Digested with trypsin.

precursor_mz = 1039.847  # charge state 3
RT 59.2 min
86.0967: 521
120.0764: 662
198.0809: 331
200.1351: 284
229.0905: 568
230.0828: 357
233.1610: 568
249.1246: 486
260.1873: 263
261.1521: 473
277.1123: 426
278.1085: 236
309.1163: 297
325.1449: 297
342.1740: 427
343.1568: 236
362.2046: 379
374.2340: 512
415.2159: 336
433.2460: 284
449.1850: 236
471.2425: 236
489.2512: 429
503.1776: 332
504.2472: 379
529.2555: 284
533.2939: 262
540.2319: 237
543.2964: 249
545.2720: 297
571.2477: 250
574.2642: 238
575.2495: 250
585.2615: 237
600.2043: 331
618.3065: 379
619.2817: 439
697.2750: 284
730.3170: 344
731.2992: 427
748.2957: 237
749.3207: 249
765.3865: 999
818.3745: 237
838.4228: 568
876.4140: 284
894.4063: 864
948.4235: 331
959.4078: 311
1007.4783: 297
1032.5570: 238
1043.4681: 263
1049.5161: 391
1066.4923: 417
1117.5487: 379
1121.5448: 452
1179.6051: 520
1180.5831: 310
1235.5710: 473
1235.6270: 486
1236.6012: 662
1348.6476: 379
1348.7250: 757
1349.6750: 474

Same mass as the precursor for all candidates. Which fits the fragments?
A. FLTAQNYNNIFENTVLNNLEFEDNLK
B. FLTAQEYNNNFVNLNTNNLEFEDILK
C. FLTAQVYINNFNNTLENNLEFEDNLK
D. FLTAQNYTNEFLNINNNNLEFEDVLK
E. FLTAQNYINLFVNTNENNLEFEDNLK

Which one? A, FLTAQNYNNIFENTVLNNLEFEDNLK.

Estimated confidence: near certain, 99%
Peak assignments: 260.19 (y2), 374.23 (y3), 489.25 (y4), 618.31 (y5), 765.39 (y6), 894.41 (y7), 1007.48 (y8), 504.25 (y8^2), 1121.54 (y9), 1235.57 (y10), 1348.65 (y11), 261.15 (b2), 362.20 (b3), 433.25 (b4), 838.42 (b7), 1066.49 (b9), 1179.61 (b10), 471.24 (y4-H2O), 876.41 (y7-H2O), 415.22 (b4-H2O), 543.30 (b5-H2O), 120.08 (a1), 233.16 (a2), 229.09 (int NN), 277.11 (int FE), 278.11 (int NY), 342.17 (int NNI), 343.16 (int DNL), 86.10 (imm L/I)